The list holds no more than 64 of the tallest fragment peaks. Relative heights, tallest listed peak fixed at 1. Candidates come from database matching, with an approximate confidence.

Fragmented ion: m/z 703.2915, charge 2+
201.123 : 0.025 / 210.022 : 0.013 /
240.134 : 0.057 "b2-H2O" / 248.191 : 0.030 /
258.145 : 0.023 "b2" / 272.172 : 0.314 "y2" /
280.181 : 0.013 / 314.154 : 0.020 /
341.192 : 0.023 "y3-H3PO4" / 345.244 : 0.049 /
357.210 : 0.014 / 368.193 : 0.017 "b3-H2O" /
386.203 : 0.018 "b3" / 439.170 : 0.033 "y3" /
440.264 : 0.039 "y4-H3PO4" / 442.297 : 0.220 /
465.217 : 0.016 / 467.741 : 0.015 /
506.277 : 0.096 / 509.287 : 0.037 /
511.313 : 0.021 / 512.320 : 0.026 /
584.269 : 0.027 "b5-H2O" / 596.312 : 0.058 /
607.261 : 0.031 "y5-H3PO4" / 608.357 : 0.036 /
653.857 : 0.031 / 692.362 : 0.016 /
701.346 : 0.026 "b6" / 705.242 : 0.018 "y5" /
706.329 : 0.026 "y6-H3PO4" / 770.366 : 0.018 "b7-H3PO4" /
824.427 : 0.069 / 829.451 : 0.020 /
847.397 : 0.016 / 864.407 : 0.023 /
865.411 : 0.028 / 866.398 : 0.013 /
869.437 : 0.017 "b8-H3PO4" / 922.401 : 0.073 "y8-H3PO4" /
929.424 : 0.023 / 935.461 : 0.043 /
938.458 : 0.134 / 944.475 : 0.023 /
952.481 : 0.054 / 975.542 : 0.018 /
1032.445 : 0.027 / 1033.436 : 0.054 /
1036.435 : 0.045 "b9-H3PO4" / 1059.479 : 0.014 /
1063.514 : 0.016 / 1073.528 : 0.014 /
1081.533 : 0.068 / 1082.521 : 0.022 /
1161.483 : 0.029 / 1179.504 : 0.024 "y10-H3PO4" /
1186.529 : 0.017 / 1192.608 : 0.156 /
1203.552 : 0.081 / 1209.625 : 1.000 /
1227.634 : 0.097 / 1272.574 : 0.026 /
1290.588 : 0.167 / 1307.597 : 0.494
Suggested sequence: KEQSEVS[+79.9663]VS[+79.9663]PR (0.99)
Modifications: phosphorylation on S7 and phosphorylation on S9 | Mass error: -0.2 ppm | Matched intensity: 19% | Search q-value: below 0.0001 | Organism: Homo sapiens | Neutral mass: 1404.568 Da | Stretches of unproven order: K1-E2, S4-V6, S7-V8, P10-R11

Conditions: The origin of the sample is Homo sapiens. enzyme=trypsin. Data acquired on Q Exactive HF-X. Fragments with a clear isotope pattern were recalculated as singly charged ions.